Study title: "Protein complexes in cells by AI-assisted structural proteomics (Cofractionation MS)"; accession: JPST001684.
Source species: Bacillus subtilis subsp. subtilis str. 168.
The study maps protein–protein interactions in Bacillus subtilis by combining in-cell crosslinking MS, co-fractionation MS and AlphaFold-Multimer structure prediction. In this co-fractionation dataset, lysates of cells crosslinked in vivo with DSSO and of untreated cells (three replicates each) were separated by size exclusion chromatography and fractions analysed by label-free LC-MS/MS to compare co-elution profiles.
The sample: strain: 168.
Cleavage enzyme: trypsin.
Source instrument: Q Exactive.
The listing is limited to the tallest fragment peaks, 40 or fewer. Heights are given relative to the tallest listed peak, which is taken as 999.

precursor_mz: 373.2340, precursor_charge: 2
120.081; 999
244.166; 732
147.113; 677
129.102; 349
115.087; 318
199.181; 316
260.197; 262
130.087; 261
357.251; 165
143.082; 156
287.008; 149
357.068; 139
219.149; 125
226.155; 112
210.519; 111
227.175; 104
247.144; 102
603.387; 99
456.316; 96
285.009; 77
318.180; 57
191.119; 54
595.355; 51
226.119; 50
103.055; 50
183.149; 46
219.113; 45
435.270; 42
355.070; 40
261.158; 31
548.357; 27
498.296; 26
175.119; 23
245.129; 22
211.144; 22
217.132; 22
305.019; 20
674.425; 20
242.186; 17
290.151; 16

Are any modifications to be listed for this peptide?
The answer is no.

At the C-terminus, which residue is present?
Lysine [K].

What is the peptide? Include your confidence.
AAFVLPK
Posterior probability: 0.99

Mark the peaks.
y1 = 147.113 | y2 = 244.166 | y3 = 357.251 | y4 = 456.316 | y5 = 603.387 | y6 = 674.425 | b2 = 143.082 | b3 = 290.151 | y1-H2O = 129.102 | y1-NH3 = 130.087 | y2-H2O = 226.155 | a2 = 115.087 | internal LP-CO = 183.149 | internal AF-CO = 191.119 | internal LP = 211.144 | internal AF = 219.113 | internal FV-CO = 219.149 | internal FV = 247.144 | internal AFV = 318.180 | immonium F = 120.081

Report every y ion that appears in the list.
y1, y2, y3, y4, y5 and y6.

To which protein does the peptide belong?
Polyamine aminopropyltransferase (speE, P70998), residues 263 to 269.

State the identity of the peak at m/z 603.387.
Peak m/z 603.387 -> y5: the last 5 residues (FVLPK), charge 1+.

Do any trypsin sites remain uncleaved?
None were missed.